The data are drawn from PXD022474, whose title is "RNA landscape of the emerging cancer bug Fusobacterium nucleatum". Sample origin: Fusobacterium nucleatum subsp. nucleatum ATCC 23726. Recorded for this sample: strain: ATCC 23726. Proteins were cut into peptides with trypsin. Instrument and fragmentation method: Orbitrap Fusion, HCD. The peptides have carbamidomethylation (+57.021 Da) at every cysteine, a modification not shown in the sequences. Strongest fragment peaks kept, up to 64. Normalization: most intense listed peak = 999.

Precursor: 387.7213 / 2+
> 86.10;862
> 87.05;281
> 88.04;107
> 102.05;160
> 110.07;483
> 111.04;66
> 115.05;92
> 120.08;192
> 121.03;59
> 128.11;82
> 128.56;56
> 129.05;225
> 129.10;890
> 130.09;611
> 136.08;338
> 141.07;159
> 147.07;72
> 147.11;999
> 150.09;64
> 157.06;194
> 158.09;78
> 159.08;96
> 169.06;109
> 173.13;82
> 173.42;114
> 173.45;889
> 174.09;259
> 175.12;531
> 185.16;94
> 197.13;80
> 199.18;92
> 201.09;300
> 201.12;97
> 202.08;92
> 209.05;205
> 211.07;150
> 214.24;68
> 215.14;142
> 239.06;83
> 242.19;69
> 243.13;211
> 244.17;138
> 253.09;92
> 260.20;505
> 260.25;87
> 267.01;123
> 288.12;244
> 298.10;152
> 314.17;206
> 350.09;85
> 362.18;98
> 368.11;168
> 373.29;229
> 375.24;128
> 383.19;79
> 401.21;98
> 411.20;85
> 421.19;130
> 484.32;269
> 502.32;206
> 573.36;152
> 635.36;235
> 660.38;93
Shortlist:
1) NSAELLK | very low
2) NSAEIIK | very low
3) NSAELIK | very low
Mass alone cannot separate the I and L versions.
Neutral mass: 773.428 Da
Fragment ions (first sequence): y1 at 147.11 | y2 at 260.20 | y3 at 373.29 | y4 at 502.32 | y5 at 573.36 | y6 at 660.38 | b2 at 202.08 | y1-H2O at 129.10 | y1-NH3 at 130.09 | y4-H2O at 484.32 | a1 at 87.05 | a2 at 174.09 | int. SAE at 288.12 | int. AEL at 314.17 | imm. L/I at 86.10 | imm. E at 102.05